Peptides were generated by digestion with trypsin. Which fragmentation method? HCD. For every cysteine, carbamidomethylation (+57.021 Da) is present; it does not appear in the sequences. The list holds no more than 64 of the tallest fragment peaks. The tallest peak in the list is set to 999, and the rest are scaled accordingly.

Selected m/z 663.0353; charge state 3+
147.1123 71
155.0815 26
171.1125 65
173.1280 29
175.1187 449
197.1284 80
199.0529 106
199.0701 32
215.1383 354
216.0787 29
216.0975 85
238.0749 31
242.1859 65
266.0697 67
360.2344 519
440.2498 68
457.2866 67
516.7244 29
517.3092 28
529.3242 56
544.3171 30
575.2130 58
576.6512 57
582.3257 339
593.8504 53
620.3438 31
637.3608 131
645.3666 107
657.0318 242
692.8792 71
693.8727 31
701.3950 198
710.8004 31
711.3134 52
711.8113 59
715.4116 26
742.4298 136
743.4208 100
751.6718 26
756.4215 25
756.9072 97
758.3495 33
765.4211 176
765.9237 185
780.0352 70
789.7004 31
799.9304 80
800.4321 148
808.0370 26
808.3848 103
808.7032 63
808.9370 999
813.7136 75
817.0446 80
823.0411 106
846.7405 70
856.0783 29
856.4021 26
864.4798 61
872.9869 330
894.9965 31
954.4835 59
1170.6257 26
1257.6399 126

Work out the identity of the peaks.
y1 at 175.1187; y3 at 360.2344; y9^2 at 529.3242; y10^2 at 593.8504; y11^2 at 637.3608; y12^2 at 701.3950; y13^2 at 765.4211; y14^2 at 808.9370; y15^2 at 872.9869; y15^3 at 582.3257; y12-NH3^2 at 692.8792; y13-H2O^2 at 756.4215; y13-NH3^2 at 756.9072; y14-H2O^2 at 799.9304; y14-NH3^2 at 800.4321; y15-NH3^2 at 864.4798; b4-H2O at 440.2498; a2 at 215.1383; parent-H2O^3 at 657.0318; internal SQ at 216.0975; internal IK at 242.1859; y13^2 13C at 765.9237

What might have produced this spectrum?
EIKSQQSEVTRILDGKR [99%]